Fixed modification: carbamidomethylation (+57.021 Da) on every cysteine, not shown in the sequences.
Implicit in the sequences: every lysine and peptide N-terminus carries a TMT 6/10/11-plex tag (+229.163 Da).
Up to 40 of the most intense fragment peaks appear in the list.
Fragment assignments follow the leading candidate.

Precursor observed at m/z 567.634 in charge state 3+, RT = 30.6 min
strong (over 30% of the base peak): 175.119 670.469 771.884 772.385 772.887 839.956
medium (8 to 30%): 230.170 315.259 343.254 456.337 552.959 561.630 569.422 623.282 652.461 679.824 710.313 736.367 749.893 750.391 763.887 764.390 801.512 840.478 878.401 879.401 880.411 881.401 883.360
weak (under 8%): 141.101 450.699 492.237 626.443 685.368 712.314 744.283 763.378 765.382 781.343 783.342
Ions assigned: none
Likeliest peptide: no reliable match
Observed mass: 1699.880 Da

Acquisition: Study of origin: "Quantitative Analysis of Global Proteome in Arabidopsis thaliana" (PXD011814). Sample organism: Arabidopsis thaliana. Conditions of this sample: material: seedling. The proteins were cleaved with trypsin. MS instrument: Q Exactive | fragmentation: HCD.